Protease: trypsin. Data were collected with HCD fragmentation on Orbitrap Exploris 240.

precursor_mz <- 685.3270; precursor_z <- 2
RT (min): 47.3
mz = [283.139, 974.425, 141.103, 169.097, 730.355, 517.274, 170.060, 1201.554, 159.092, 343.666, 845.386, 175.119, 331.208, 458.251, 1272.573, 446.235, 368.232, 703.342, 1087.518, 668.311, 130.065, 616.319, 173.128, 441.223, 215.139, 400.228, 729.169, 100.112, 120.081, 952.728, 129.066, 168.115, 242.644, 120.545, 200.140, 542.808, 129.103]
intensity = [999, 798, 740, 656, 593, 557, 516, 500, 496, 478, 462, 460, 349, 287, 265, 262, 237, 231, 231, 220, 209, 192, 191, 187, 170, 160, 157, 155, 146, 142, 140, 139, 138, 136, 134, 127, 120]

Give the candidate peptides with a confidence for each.
PANIEDNGTPWR
Match confidence: secure

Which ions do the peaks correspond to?
175.12 (y1 +R), 458.25 (y3 +PW), 616.32 (y5 +GT), 730.36 (y6 +N), 845.39 (y7 +D), 974.43 (y8 +E), 1087.52 (y9 +I), 1201.55 (y10 +N), 1272.57 (y11 +A), 169.10 (b2 +PA), 283.14 (b3 +N), 441.22 (y3-NH3), 141.10 (a2), 159.09 (Imm-W)

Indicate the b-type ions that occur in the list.
b2 and b3.